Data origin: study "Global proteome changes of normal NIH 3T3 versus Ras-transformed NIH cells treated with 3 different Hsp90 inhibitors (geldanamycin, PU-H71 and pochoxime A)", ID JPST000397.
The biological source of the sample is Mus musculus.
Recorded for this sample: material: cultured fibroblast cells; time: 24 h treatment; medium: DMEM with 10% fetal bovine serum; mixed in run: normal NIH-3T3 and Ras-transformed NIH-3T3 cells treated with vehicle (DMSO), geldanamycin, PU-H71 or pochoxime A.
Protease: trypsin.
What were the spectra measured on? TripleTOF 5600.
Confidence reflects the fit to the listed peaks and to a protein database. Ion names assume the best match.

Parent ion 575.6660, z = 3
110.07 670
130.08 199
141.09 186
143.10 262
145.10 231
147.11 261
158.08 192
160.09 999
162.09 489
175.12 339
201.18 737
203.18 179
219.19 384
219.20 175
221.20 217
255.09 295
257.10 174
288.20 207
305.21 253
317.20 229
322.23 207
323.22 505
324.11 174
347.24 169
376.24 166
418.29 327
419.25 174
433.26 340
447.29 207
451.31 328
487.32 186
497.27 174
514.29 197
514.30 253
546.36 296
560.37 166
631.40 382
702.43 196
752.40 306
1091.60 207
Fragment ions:
y(1) 175.12
y(2) 288.20
y(4) 514.30
b(2) 546.36
y(4)-NH3 497.27
Imm-H 110.07
Peptide call: (itraq8)-QLLNSITHPEIR (strong, 90%)
Mods: an iTRAQ 8-plex tag on the N-terminus
Monoisotopic mass: 1723.9888 Da
Share of listed intensity explained: 17%
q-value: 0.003
Taxon: Mus musculus
Residues the ladder does not order: Q1-L2, L3-H8, P9-E10